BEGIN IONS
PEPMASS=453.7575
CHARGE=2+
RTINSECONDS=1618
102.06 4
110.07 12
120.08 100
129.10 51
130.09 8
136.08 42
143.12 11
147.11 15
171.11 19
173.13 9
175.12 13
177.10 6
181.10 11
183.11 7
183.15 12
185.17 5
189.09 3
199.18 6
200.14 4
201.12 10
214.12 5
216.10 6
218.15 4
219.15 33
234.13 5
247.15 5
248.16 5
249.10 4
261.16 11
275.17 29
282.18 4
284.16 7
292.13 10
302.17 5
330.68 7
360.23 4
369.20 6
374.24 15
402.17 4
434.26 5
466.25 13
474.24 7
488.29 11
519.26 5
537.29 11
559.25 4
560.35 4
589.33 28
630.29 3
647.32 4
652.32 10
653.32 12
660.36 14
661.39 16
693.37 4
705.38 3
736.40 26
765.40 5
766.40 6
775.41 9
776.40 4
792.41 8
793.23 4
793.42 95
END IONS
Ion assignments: 120.08 -> Imm-F | 129.10 -> y1-H2O | 130.09 -> y1-NH3 | 143.12 -> a2 | 147.11 -> y1 | 171.11 -> b2 | 200.14 -> y2-H2O | 201.12 -> y2-NH3 | 214.12 -> internal NV | 216.10 -> internal TN | 218.15 -> y2 | 275.17 -> y3 | 374.24 -> y4 | 488.29 -> y5 | 589.33 -> y6 | 736.40 -> y7 | 775.41 -> y8-H2O | 776.40 -> y8-NH3 | 793.42 -> y8
Top hit: IGFTNVGAK
Confidence: 0.99
Close rivals: none found
Mods: none
Formula: C41H67N11O12
Calculated mass: 905.4971 Da
Precursor mass error: +3.7 ppm
Matched intensity: 54%
Bonds covered: 8 of 8
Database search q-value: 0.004
Neutral mass: 905.500 Da

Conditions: Species: Saccharomyces cerevisiae. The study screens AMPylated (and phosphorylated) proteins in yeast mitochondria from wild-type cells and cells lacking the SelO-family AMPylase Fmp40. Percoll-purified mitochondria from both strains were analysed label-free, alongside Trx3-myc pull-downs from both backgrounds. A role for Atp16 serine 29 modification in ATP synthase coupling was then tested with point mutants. Sample conditions: material: mitochondria; genotype: wild type; method: Orbitrap Exploris 480, DDA positive mode. The peptides result from digestion with trypsin. The fragmentation method was HCD.